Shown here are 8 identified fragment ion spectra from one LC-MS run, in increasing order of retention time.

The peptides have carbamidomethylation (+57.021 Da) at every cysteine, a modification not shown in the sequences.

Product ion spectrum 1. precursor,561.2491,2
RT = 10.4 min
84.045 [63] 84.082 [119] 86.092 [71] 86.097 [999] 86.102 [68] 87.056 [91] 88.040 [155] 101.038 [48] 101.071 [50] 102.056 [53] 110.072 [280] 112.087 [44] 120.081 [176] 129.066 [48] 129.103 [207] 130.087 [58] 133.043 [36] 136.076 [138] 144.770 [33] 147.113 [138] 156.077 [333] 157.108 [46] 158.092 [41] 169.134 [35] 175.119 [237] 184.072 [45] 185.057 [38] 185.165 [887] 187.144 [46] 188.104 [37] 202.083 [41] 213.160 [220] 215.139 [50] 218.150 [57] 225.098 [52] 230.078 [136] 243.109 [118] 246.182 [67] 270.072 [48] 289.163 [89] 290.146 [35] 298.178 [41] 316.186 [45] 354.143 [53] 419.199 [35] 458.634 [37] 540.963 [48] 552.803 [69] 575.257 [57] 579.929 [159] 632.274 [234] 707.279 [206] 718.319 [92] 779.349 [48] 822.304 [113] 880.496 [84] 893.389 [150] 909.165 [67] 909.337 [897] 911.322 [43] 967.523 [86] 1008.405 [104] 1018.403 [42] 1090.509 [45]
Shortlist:
- LVSDCEQDR | 99%
PTMs: only the fixed ones | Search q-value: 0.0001 | Residues whose order the peaks leave open: E6-Q7
Peak labels:
mz,ion
175.12,y1
290.15,y2
707.28,y5
354.14,y5^2+
822.30,y6
909.34,y7
1008.41,y8
213.16,b2
575.26,b5
157.11,y1-18
158.09,y1-17
185.17,a2
84.05,imm E-18
86.10,imm L/I
88.04,imm D
101.07,imm Q
102.06,imm E
112.09,imm R-17
133.04,imm C(cam)

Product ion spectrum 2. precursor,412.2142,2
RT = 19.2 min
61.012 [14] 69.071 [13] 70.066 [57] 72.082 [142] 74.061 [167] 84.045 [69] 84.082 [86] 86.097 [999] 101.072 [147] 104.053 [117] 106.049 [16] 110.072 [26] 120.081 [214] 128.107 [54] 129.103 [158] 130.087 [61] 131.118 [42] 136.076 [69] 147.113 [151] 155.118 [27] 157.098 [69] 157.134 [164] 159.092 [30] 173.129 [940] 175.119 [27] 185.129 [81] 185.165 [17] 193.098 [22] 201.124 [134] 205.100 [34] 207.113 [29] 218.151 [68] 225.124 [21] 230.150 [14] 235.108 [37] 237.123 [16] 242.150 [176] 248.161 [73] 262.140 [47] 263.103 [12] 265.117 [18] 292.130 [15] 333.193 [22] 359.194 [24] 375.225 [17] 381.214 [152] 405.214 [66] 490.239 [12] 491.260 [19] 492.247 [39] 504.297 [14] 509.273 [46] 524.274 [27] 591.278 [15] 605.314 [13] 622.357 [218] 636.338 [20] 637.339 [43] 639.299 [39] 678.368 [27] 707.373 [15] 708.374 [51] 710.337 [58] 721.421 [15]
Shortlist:
- LADFETK | 99%
PTMs: none | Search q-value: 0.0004 | Residues whose order the peaks leave open: F4-E5
Peak labels:
mz,ion
147.11,y1
248.16,y2
524.27,y4
639.30,y5
710.34,y6
185.13,b2
129.10,y1-18
130.09,y1-17
230.15,y2-18
359.19,y3-18
157.13,a2
74.06,imm T
84.05,imm E-18
84.08,imm K-17
86.10,imm L/I
120.08,imm F

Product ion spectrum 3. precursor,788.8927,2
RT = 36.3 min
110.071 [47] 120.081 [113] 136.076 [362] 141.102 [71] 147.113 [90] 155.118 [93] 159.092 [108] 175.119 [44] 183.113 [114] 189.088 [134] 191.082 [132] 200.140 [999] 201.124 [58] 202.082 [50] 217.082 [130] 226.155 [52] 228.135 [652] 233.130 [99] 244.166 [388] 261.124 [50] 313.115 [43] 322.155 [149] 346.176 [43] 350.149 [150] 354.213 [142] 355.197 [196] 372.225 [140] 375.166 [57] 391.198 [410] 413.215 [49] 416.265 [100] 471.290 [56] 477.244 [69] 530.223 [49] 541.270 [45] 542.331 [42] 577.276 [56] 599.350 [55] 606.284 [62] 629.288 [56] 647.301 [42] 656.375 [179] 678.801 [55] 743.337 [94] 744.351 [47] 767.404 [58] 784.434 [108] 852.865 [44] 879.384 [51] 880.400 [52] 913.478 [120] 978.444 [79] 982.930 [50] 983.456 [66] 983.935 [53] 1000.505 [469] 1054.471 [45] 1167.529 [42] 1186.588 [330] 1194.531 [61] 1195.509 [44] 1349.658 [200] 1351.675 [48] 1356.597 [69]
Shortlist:
- NIYWSEQGGAVQPK | 99%
PTMs: none | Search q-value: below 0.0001 | Residues whose order the peaks leave open: N1-I2
Peak labels:
mz,ion
147.11,y1
244.17,y2
372.23,y3
471.29,y4
542.33,y5
599.35,y6
656.38,y7
784.43,y8
913.48,y9
1000.51,y10
1186.59,y11
1349.66,y12
228.14,b2
391.20,b3
577.28,b4
978.44,b8
226.16,y2-18
354.21,y3-18
355.20,y3-17
767.40,y8-17
200.14,a2
189.09,internal-SE-28
217.08,internal-SE
322.16,internal-YW-28
350.15,internal-YW
136.08,imm Y
159.09,imm W

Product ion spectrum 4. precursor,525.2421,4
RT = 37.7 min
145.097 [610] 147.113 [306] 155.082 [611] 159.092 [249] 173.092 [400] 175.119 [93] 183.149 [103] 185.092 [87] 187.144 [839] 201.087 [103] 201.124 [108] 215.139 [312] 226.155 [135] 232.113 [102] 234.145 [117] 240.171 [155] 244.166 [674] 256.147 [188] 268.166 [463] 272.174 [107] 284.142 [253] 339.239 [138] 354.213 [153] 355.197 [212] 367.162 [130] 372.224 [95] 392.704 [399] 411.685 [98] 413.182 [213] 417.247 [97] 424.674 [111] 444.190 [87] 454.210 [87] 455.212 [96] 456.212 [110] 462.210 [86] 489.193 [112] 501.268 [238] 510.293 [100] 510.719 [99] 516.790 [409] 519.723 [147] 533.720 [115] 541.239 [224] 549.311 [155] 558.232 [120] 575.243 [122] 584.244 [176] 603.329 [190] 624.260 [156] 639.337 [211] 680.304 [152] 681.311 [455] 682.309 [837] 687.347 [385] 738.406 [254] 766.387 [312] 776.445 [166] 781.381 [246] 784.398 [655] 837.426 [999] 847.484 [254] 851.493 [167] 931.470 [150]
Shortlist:
- TAENGHFGHSEFPWEQPK | 99%
PTMs: none | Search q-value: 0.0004 | Residues whose order the peaks leave open: T1-A2, E3-S10
Peak labels:
mz,ion
147.11,y1
244.17,y2
372.22,y3
501.27,y4
687.35,y5
784.40,y6
392.70,y6^2+
931.47,y7
173.09,b2
519.72,b10^2+
584.24,b11^2+
226.16,y2-18
354.21,y3-18
355.20,y3-17
766.39,y6-18
155.08,b2-18
510.72,b10-18^2+
575.24,b11-18^2+
145.10,a2
413.18,internal-PWE
444.19,internal-WEQ
541.24,internal-PWEQ
159.09,imm W

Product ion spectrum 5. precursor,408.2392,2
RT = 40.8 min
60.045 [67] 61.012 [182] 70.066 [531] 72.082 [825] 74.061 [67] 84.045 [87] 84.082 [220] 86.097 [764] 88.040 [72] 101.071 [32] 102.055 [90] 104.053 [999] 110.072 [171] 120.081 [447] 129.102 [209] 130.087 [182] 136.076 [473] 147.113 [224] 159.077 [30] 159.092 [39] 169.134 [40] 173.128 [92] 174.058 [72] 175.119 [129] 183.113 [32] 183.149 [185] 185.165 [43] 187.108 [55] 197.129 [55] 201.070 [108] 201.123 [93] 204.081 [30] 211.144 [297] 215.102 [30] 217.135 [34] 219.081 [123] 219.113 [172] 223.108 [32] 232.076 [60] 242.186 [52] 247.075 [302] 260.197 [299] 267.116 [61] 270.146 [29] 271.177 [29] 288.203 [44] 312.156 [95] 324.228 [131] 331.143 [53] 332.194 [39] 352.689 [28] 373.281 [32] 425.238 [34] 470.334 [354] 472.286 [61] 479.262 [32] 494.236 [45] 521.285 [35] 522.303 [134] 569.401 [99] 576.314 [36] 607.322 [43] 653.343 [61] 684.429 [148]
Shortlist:
- MDVPILK | 99%
PTMs: none | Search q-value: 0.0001 | Residues whose order the peaks leave open: none
Peak labels:
mz,ion
147.11,y1
260.20,y2
373.28,y3
470.33,y4
569.40,y5
684.43,y6
247.08,b2
129.10,y1-18
130.09,y1-17
242.19,y2-18
219.08,a2
169.13,internal-VP-28
183.15,internal-PI-28
187.11,internal-DV-28
197.13,internal-VP
211.14,internal-PI
215.10,internal-DV
312.16,internal-DVP
324.23,internal-PIL
425.24,internal-DVPI
70.07,imm P
72.08,imm V
84.08,imm K-17
86.10,imm L/I
88.04,imm D
104.05,imm M

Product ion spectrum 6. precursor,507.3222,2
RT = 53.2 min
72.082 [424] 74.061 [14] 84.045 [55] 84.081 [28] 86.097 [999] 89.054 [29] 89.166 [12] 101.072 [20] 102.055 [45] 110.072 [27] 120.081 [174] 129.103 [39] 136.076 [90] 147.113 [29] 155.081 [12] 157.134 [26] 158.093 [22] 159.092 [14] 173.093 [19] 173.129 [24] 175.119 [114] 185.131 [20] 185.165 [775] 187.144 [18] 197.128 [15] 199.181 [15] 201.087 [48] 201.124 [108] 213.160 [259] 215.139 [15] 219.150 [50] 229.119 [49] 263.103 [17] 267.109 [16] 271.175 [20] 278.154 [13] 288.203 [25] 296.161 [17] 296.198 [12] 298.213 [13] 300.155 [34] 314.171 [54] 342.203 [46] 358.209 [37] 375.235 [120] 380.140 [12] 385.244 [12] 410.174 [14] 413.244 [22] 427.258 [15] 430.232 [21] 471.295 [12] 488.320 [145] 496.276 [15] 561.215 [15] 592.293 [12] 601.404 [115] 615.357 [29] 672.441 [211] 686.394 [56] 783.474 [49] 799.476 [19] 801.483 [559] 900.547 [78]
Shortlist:
- LVEALLSIR | 99%
PTMs: none | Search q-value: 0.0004 | Residues whose order the peaks leave open: none
Peak labels:
mz,ion
175.12,y1
288.20,y2
375.24,y3
488.32,y4
601.40,y5
672.44,y6
801.48,y7
900.55,y8
213.16,b2
342.20,b3
413.24,b4
158.09,y1-17
271.18,y2-17
358.21,y3-17
471.30,y4-17
783.47,y7-18
185.17,a2
385.24,a4
173.09,internal-EA-28
173.13,internal-LS-28
201.09,internal-EA
201.12,internal-LS
229.12,internal-VE
296.16,internal-EAL-18
298.21,internal-ALL
300.16,internal-VEA
314.17,internal-EAL
427.26,internal-EALL
72.08,imm V
84.05,imm E-18
86.10,imm L/I
102.06,imm E

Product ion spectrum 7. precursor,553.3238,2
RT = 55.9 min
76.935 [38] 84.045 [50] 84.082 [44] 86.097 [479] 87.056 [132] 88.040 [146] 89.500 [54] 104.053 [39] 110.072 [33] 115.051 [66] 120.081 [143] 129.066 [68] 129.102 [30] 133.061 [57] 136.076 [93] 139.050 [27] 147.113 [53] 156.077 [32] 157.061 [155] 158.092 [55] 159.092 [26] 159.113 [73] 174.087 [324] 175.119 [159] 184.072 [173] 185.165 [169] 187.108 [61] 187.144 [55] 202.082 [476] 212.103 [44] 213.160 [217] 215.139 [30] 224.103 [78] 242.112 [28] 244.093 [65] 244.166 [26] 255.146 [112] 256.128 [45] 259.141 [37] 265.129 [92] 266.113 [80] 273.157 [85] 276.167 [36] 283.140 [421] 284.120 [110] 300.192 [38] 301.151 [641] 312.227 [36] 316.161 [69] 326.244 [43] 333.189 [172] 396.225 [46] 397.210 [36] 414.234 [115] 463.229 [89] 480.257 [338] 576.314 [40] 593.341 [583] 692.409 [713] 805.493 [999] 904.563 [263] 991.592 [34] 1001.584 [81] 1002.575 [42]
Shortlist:
- NSVLVLFGTR | 99%
PTMs: none | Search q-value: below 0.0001 | Residues whose order the peaks leave open: none
Peak labels:
mz,ion
175.12,y1
276.17,y2
333.19,y3
480.26,y4
593.34,y5
692.41,y6
805.49,y7
904.56,y8
991.59,y9
202.08,b2
301.15,b3
414.23,b4
158.09,y1-17
259.14,y2-17
316.16,y3-17
463.23,y4-17
576.31,y5-17
184.07,b2-18
283.14,b3-18
396.23,b4-18
397.21,b4-17
87.06,a1
174.09,a2
273.16,a3
159.11,internal-SV-28
185.17,internal-VL-28
187.11,internal-SV
213.16,internal-VL
300.19,internal-SVL
312.23,internal-VLV
326.24,internal-LVL
86.10,imm L/I
120.08,imm F

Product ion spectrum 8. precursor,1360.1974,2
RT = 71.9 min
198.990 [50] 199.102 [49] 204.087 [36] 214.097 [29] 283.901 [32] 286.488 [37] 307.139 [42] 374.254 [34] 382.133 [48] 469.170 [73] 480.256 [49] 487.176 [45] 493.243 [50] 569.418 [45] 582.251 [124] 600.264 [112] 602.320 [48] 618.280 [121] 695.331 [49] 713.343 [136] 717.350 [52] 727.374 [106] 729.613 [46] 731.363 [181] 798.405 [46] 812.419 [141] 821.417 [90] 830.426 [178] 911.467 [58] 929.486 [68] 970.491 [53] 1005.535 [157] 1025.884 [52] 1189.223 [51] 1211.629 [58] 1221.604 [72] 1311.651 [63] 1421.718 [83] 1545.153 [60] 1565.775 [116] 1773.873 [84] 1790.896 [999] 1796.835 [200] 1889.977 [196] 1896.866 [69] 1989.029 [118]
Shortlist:
- EGSGSSLIVVPQGSSLTDALLQSSVCK | 90%
PTMs: only the fixed ones | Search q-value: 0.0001 | Residues whose order the peaks leave open: E1-L7, P11-Q12, S15-L16, T17-D18, A19-L20, L21-S23, S24-V25, C26-K27
Peak labels:
mz,ion
307.14,y2
493.24,y4
821.42,y7
1005.54,y9
1221.60,y11
1421.72,y13
1565.78,y15
1790.90,y17
1889.98,y18
1989.03,y19
618.28,b7
731.36,b8
830.43,b9
929.49,b10
1211.63,b13
1773.87,y17-17
487.18,b6-18
600.26,b7-18
713.34,b8-18
812.42,b9-18
911.47,b10-18

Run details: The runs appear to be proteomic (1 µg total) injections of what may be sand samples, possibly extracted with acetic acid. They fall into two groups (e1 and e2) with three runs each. Digestion of the proteins employed trypsin. Fragmentation was done with HCD.